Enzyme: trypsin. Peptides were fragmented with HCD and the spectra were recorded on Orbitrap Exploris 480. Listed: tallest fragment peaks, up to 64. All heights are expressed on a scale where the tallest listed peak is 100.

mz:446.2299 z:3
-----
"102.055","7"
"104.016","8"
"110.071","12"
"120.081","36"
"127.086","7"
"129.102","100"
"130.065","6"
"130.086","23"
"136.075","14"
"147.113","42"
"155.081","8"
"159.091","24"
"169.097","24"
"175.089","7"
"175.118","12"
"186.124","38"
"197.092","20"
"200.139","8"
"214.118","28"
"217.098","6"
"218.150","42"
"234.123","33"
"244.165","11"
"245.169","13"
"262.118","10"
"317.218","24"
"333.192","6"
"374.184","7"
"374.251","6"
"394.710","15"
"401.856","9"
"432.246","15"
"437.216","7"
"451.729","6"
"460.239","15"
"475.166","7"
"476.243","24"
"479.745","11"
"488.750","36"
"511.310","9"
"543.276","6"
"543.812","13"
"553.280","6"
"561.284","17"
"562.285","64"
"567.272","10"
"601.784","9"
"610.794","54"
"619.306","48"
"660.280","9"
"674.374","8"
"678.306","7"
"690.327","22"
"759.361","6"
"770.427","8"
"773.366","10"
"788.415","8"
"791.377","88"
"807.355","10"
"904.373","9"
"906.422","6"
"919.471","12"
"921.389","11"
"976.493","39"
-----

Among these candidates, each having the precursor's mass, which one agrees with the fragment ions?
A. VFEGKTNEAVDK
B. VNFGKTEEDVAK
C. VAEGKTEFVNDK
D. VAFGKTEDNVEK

Answer B: VNFGKTEEDVAK. The matched b and y ions number 4 for A, 14 for B, 2 for C and 2 for D.

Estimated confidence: 99%
Labelled peaks: 147.11: y1, 218.15: y2, 317.22: y3, 432.25: y4, 561.28: y5, 690.33: y6, 791.38: y7, 919.47: y8, 460.24: y8(2+), 976.49: y9, 488.75: y9(2+), 562.29: y10(2+), 619.31: y11(2+), 214.12: b2, 129.10: y1-H2O, 130.09: y1-NH3, 200.14: y2-H2O, 543.28: y5-H2O, 773.37: y7-H2O, 451.73: y8-NH3(2+), 479.75: y9-H2O(2+), 553.28: y10-H2O(2+), 610.79: y11-NH3(2+), 197.09: b2-NH3, 759.36: b7-NH3, 186.12: a2, 333.19: a3, 234.12: int(NF-CO), 262.12: int(NF), 475.17: int(TEED), 102.06: imm(E), 120.08: imm(F)